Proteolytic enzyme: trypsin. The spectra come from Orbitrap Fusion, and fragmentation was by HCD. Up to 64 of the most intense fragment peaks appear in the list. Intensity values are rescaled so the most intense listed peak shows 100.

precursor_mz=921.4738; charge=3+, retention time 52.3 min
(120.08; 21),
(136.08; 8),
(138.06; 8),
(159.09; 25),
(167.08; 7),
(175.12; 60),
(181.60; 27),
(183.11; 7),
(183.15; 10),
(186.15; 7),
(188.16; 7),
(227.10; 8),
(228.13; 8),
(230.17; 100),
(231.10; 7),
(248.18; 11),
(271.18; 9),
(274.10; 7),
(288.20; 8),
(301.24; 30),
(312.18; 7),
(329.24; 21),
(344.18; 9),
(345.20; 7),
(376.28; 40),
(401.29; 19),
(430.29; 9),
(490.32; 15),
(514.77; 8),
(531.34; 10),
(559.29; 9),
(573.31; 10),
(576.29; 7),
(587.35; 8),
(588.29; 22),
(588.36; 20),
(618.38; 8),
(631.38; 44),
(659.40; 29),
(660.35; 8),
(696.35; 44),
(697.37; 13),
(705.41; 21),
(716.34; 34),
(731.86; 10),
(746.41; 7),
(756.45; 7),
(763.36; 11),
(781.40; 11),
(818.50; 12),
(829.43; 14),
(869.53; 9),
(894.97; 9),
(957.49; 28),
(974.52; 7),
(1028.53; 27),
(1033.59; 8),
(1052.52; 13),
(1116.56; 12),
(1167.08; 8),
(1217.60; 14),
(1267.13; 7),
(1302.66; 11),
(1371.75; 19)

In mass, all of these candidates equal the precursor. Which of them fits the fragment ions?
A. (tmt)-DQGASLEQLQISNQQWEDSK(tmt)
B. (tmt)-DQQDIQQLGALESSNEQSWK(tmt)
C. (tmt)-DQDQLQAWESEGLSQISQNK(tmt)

Answer: C ((tmt)-DQDQLQAWESEGLSQISQNK(tmt)). Matched fragment ions of the b and y series: 2 for A, 5 for B and 12 for C.

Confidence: 0.99
Interpreted peaks: y1 +K(tmt) at 376.28 | y2 +N at 490.32 | y3 +Q at 618.38 | y4 +S at 705.41 | y5 +I at 818.50 | y7 +SQ at 1033.59 | b1 +(tmt)-D at 345.20 | b3 +QD at 588.29 | b4 +Q at 716.34 | b5 +L at 829.43 | b6 +Q at 957.49 | b7 +A at 1028.53 | internal SEG at 274.10 | imm(W) at 159.09 | cleaved tag at 230.17